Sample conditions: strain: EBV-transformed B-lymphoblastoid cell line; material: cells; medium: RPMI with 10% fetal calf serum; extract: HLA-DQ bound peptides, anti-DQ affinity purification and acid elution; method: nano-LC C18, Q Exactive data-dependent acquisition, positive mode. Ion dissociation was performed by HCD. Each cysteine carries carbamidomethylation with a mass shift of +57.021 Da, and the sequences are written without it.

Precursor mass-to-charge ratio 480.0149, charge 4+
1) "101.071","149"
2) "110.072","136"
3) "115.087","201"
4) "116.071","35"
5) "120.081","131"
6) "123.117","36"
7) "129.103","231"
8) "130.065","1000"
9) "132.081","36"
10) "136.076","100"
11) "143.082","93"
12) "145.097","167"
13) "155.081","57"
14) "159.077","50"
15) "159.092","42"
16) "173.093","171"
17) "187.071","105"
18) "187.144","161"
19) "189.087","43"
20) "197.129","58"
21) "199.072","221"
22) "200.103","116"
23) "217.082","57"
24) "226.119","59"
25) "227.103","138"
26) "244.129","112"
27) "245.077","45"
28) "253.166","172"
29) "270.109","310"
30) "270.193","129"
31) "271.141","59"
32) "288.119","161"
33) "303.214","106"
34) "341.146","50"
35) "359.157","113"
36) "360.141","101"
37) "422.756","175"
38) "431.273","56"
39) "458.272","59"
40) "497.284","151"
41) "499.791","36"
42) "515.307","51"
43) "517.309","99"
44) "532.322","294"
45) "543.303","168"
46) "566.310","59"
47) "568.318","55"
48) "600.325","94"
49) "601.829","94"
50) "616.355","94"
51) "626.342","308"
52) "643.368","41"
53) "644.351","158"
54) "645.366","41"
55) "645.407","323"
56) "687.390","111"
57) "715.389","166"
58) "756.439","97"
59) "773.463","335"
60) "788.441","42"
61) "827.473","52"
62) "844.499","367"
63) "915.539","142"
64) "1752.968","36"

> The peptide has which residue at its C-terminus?
That is lysine (K).

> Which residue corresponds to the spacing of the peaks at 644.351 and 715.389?
The two peaks differ by 71.038; this matches alanine (A), residue mass 71.037.

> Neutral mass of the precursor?
Take the m/z, subtract 1.00728, multiply what remains by 4, and you get 1916.030 Da.

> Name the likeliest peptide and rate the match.
LRSWTAADTAAQITQRK, probability 99%

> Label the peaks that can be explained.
[(303.214, "y2+"), (431.273, "y3+"), (532.322, "y4+"), (645.407, "y5+"), (773.463, "y6+"), (844.499, "y7+"), (422.756, "y7++"), (915.539, "y8+"), (458.272, "y8++"), (566.310, "y10++"), (601.829, "y11++"), (270.193, "b2+"), (543.303, "b4+"), (644.351, "b5+"), (715.389, "b6+"), (129.103, "y1-H2O+"), (756.439, "y6-NH3+"), (827.473, "y7-NH3+"), (499.791, "y9-H2O++"), (253.166, "b2-NH3+"), (626.342, "b5-H2O+"), (515.307, "a4+"), (616.355, "a5+"), (687.390, "a6+"), (226.119, "int. TAA-H2O"), (244.129, "int. TAA"), (270.109, "int. ADT-H2O"), (271.141, "int. AAQ"), (288.119, "int. ADT"), (359.157, "int. TAAD"), (101.071, "imm Q"), (159.092, "imm W")]

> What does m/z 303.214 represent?
m/z 303.214 represents y2+, namely the last 2 residues (RK), charge 1+.

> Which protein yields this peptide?
HLA class I histocompatibility antigen, B alpha chain (HLA-B, P01889), residues 154 to 170 (shared; other genes: 1).

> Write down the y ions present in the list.
y2, y3, y4, y5, y6, y7, y8, y10 and y11.

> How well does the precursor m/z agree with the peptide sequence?
Compared with the calculated m/z (480.0130), the error amounts to +4.0 ppm.